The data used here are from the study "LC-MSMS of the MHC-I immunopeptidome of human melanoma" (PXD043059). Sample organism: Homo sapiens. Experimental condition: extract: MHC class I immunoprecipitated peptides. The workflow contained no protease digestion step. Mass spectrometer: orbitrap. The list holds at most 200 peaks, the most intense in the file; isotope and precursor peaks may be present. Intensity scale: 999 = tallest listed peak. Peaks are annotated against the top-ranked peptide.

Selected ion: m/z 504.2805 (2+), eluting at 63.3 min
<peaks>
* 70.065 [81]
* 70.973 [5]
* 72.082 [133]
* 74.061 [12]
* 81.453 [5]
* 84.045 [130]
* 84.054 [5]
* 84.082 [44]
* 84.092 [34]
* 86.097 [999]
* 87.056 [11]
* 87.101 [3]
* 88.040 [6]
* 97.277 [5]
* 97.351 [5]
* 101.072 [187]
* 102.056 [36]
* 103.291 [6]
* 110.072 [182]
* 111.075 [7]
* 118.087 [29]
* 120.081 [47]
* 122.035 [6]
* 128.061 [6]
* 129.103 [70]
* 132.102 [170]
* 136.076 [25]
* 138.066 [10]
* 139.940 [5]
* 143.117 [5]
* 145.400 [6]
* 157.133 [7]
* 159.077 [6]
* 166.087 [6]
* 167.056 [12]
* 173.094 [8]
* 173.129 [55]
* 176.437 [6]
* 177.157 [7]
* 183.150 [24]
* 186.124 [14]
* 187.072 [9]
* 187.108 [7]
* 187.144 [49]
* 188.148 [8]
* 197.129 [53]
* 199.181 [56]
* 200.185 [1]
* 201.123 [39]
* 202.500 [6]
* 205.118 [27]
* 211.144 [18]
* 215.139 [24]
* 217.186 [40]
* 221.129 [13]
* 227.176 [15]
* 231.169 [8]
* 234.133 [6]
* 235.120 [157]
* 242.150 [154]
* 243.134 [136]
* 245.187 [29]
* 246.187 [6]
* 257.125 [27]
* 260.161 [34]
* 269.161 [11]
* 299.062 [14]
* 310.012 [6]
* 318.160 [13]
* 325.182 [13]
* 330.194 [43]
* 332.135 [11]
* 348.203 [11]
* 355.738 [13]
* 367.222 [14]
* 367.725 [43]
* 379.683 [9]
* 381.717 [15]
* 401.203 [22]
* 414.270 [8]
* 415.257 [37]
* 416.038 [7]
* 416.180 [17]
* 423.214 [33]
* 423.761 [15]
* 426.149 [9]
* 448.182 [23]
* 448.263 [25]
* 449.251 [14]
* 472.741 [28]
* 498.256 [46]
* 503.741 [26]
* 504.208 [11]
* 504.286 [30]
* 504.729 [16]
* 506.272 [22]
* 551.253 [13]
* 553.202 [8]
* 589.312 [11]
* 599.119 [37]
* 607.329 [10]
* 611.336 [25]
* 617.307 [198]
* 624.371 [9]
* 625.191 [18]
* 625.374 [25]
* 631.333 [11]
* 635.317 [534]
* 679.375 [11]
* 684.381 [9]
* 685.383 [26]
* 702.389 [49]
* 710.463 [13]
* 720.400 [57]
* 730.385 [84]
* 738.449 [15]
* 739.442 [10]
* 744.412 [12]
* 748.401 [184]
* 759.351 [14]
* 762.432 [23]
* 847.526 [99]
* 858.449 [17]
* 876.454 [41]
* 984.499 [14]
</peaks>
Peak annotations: 132.102 (y1 +L), 260.161 (y2 +Q), 235.120 (b2 +HP), 348.203 (b3 +I), 449.251 (b4 +T), 506.272 (b5 +G), 635.317 (b6 +E), 318.160 (b6(2+)), 748.401 (b7 +I), 876.454 (b8 +Q), 242.150 (y2-18), 243.134 (y2-17), 330.194 (b3-18), 617.307 (b6-18), 730.385 (b7-18), 858.449 (b8-18), 720.400 (a7), 159.077 (TG internal), 183.150 (PI-28 internal), 187.072 (GE internal), 187.144 (IT-28 internal), 197.129 (IT-18 internal), 211.144 (PI internal), 215.139 (IT internal), 401.203 (ITGE internal), 498.256 (PITGE internal), 611.336 (PITGEI internal), 70.065 (Imm-P), 74.061 (Imm-T), 84.045 (Imm-E-18), 86.097 (Imm-L/I), 101.072 (Imm-Q), 102.056 (Imm-E), 110.072 (Imm-H), 87.101 (Imm-L/I isotope), 111.075 (Imm-H isotope), 188.148 (IT-28 internal isotope)
Peptide matches:
#1 HPITGEIQL	almost certain, 99%
Modified residues: none
Chemical formula: C45H74N12O14
Calculated monoisotopic mass: 1006.5447 Da
Precursor mass error: +1.7 ppm
Backbone bonds with an ion: 7 of 8
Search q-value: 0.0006
Taxon: Homo sapiens
Observed mass: 1006.546 Da
Order not shown by the fragments: H1-P2